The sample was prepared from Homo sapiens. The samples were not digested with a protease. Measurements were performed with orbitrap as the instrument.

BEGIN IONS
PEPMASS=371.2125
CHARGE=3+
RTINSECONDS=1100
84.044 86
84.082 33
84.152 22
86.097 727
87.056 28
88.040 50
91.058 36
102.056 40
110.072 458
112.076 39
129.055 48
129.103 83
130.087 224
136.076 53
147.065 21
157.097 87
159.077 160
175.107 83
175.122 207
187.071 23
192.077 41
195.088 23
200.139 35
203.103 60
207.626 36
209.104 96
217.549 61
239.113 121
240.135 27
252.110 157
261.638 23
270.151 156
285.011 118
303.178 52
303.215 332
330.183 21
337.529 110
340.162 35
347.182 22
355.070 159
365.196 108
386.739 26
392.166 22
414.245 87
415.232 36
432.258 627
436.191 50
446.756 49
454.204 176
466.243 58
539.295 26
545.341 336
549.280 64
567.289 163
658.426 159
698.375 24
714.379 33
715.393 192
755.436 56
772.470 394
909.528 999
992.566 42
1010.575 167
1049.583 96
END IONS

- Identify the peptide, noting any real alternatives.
  TTHNIIEKR
Probability correct: 0.99

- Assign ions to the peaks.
  909.528 y7+, 86.097 L/I immonium, 432.258 y3+, 110.072 H immonium, 772.470 y6+, 545.341 y4+, 303.215 y2+, 175.122 y1+, 454.204 b4+, 1010.575 y8+, 567.289 b5+, 658.426 y5+, 252.110 int HN, 239.113 int TH, 337.529 y8+++, 365.196 int HNI, 414.245 y3-H2O+, 84.044 E-H2O immonium, 175.107 a2+, 549.280 b5-H2O+, 203.103 b2+, 466.243 int THNI, 755.436 y6-NH3+, 436.191 b4-H2O+, 446.756 y7-NH3++, 992.566 y8-H2O+, 102.056 E immonium, 415.232 y3-NH3+, 207.626 y3-H2O++, 340.162 b3+, 84.082 K-NH3 immonium, 87.056 N immonium, 386.739 y6++, 539.295 a5+